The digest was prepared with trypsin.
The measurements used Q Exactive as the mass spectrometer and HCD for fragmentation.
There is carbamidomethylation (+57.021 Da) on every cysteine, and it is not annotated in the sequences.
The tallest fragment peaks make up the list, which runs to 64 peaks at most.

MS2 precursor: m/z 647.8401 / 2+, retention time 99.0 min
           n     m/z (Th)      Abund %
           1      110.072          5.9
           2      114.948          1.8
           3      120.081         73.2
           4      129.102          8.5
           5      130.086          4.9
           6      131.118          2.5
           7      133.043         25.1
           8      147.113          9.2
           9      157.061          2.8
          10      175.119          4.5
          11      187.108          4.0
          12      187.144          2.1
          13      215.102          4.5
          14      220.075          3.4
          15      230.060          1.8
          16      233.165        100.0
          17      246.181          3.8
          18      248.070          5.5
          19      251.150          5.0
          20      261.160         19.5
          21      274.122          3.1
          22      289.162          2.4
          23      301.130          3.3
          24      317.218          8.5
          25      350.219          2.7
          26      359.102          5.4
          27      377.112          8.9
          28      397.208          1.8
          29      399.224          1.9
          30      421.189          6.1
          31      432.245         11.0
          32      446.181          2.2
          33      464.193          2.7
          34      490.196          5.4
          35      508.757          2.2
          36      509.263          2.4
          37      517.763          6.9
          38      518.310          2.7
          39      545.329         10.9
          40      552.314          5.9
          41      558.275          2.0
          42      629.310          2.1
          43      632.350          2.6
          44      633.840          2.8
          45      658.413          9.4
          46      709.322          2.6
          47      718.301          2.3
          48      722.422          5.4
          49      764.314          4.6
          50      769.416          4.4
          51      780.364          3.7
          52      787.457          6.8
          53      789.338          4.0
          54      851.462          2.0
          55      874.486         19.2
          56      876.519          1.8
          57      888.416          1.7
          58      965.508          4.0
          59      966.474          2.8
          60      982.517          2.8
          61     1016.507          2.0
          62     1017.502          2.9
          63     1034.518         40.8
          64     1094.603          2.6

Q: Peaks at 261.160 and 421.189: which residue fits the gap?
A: That is a gap of 160.029, so it matches cysteine (C) with carbamidomethylation (residue mass 160.031).

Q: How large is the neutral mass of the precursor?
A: (m/z − 1.00728) × 2 = 1293.666 Da.

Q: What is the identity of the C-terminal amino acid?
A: K, lysine.

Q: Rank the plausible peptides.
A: FICSEILDAVK, 99%

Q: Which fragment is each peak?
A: 147.11 = y1, 246.18 = y2, 317.22 = y3, 432.25 = y4, 545.33 = y5, 658.41 = y6, 787.46 = y7, 874.49 = y8, 1034.52 = y9, 517.76 = y9^2, 261.16 = b2, 421.19 = b3, 129.10 = y1-H2O, 130.09 = y1-NH3, 1016.51 = y9-H2O, 508.76 = y9-H2O^2, 233.17 = a2, 220.08 = internal CS-CO, 230.06 = internal CS-H2O, 248.07 = internal CS, 274.12 = internal IC, 359.10 = internal CSE-H2O, 377.11 = internal CSE, 399.22 = internal LDAV, 490.20 = internal ICSE, 120.08 = Imm-F, 133.04 = Imm-C(cam), 509.26 = y9-H2O^2 M+1